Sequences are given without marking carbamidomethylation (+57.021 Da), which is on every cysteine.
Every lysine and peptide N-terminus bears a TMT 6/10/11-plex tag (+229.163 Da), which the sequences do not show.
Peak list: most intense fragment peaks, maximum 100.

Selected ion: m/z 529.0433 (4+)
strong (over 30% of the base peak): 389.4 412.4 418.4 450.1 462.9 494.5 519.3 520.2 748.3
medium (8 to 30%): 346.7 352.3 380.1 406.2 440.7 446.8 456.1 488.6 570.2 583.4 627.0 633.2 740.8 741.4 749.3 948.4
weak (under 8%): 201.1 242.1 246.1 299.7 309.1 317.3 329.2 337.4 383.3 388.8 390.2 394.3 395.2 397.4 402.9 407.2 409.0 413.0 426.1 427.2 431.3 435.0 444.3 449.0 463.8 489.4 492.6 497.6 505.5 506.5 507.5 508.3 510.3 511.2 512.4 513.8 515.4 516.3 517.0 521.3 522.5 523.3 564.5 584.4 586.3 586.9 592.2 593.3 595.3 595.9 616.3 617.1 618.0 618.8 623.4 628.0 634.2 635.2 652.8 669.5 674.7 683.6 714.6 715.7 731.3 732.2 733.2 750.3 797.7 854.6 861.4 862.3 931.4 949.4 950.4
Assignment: AKEHLQSLDINCAR (0.99)
PTMs: only the fixed ones
Chemical formula: C84[13C]8H155N25[15N]2O27S
Precursor mass error: -3.5 ppm
Explained intensity: 55%
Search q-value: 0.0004
Protein match: Cytochrome P450 2E1 (Cyp2e1, P05182)
Location: 250-263
Organism: Rattus norvegicus
Order not shown by the fragments: A1-H4, C12-R14
Annotation:
406.2  y3
520.2  y4
633.2  y5
748.3  y6
861.4  y7
431.3  y7^2
948.4  y8
595.3  y10^2
462.9  b4^2
519.3  b5^2
583.4  b6^2
627.0  b7^2
418.4  b7^3
456.1  b8^3
740.8  b9^2
494.5  b9^3
854.6  b11^2
570.2  b11^3
407.2  y3 M+1
521.3  y4 M+1
634.2  y5 M+1
749.3  y6 M+1
862.3  y7 M+1
949.4  y8 M+1

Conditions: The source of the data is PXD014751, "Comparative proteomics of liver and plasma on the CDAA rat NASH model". organism=Rattus norvegicus. The digesting enzyme was trypsin. MS2 spectra: CID, acquired on Orbitrap Fusion Lumos. Expect fragment mass errors of up to 0.5 m/z.